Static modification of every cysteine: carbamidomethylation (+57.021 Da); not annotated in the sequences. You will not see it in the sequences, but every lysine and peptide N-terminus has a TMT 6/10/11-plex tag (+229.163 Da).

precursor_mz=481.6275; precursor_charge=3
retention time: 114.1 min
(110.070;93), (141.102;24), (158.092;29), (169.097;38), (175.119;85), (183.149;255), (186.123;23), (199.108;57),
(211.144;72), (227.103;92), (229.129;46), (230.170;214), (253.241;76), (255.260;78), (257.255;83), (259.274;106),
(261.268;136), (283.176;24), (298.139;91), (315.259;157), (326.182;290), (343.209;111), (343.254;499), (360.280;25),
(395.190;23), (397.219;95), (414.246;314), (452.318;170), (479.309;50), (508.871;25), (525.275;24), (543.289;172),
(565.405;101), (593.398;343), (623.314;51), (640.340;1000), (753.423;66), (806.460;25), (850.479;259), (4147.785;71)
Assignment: IHIPLPEAPAR
Est. probability: 99%
Precursor error: -0.1 ppm
Explained intensity: 87%
Backbone bonds with an ion: 8 of 10
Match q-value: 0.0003
Protein match: vesicle-fusing ATPase (MGAL_10B041428, A0A8B6GF72)
Location: 312-322
Taxon: Mytilus galloprovincialis
Precursor neutral mass: 1441.861 Da
Stretches of unproven order: H2-I3, P9-A10
Assigned peaks: 175.119 is y1, 343.209 is y3, 414.246 is y4, 543.289 is y5, 640.340 is y6, 753.423 is y7, 850.479 is y8, 343.254 is b1, 593.398 is b3, 158.092 is y1-17, 229.129 is y2-17, 326.182 is y3-17, 397.219 is y4-17, 525.275 is y5-18, 623.314 is y6-17, 315.259 is a1, 452.318 is a2, 565.405 is a3, 141.102 is int. AP-28, 169.097 is int. AP, 183.149 is int. IP-28, 199.108 is int. PE-28, 211.144 is int. IP, 227.103 is int. PE, 298.139 is int. PEA, 395.190 is int. PEAP, 110.070 is imm. H, 230.170 is whole tag

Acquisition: Sample species: Mytilus galloprovincialis. Proteins were subjected to digestion with trypsin. Which instrument? LTQ Orbitrap Elite.